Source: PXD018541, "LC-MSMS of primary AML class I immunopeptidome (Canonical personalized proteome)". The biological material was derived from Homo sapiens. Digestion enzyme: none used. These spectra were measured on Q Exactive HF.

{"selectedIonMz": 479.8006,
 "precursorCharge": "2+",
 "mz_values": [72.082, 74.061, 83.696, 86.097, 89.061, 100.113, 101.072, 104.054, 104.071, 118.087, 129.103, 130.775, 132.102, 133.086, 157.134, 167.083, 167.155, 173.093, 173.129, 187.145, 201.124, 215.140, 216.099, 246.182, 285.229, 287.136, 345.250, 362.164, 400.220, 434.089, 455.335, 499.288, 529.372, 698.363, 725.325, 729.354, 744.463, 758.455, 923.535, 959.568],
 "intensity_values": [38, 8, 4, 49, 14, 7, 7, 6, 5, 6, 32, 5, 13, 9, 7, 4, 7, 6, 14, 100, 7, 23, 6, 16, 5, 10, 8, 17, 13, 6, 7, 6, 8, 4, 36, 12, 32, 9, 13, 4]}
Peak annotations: [(72.082, "imm. V"), (74.061, "a(1)"), (86.097, "imm. L/I"), (101.072, "imm. Q"), (118.087, "y(1)"), (173.129, "internal LS-CO"), (187.145, "a(2)"), (201.124, "internal LS"), (215.140, "b(2)"), (216.099, "internal SQ"), (246.182, "y(2)"), (287.136, "internal SQA"), (345.250, "y(3)"), (400.220, "internal LSQA"), (529.372, "y(5)"), (744.463, "y(7)")]
Sequences that fit:
1) TLSQAIVKV (prob. 0.99)
Molecular formula: C43H79N11O13
Monoisotopic mass: 957.5859 Da
Intensity explained: 59%
Backbone bonds with an ion: 5 of 8
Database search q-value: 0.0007
Taxon: Homo sapiens
Precursor neutral mass: 957.587 Da